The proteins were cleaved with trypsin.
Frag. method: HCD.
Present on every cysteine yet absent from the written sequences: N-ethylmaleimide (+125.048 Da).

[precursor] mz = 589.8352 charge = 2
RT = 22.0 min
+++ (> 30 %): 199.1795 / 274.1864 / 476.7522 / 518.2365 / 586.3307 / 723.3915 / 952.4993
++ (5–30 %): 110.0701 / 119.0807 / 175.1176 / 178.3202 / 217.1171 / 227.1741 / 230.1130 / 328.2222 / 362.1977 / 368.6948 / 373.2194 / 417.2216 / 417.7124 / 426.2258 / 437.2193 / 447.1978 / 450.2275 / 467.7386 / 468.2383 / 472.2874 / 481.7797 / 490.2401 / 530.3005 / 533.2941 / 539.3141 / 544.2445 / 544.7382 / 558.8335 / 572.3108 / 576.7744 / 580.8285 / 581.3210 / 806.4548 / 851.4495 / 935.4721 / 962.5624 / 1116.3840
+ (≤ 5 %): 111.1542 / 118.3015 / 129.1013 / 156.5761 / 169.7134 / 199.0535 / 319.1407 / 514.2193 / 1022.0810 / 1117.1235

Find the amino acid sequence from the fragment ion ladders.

Precursor: m/z 589.8352; charge: 2+; neutral mass: 1177.656 Da.

y ions in order from the C-terminus, measured from water plus a proton (19.018):
y2 217.1171: +198.0993 = a gap, perhaps P + T
y3 373.2194: +156.1023 = R
y4 472.2874: +99.0680 = V
y5 586.3307: +114.0433 = N
y6 723.3915: +137.0608 = H
y7 851.4495: +128.0580 = Q
y8 952.4993: +101.0498 = T
From the final y ion to the whole peptide (MH+): 226.16 = a mass that would fit L/I + L/I

b-ion series, N-terminus onward, starting at 1.007 (a proton):
b2 227.1741: +226.1668 = a mass that would fit L/I + L/I
b3 328.2222: +101.0481 = T
b? 806.4548: +478.2326 = unidentified residues
b? 962.5624: +156.1076 = R
Between the last b ion and the whole peptide (MH+ - H2O): 198.09 = a gap, perhaps P + T

These steps get as far as [226.1668]TQHNVR[198.0993], leaving the gaps open.

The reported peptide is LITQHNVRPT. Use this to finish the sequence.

Gap 226.1668 -> LI (226.168)
Gap 198.0993 -> PT (198.100)
The whole peptide comes to 1177.657 Da, against 1177.656 measured.

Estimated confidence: almost certain, 99%
Ion assignments: y8+ = 952.50; y8++ = 476.75; y6+ = 723.39; a2+ = 199.18; y5+ = 586.33; y6++ = 362.20; b2+ = 227.17; y7+ = 851.45; y9++ = 533.29; y2+ = 217.12; b8++ = 481.78; precursor-H2O++ = 580.83; y4+ = 472.29; y3+ = 373.22; y7-H2O++ = 417.22; y8-NH3++ = 468.24; y7-NH3++ = 417.71; immonium H = 110.07; b8+ = 962.56; internal TQ = 230.11; y8-H2O++ = 467.74; b3+ = 328.22; y8-NH3+ = 935.47; b7+ = 806.45; y7++ = 426.23; b9++ = 530.30; precursor-NH3++ = 581.32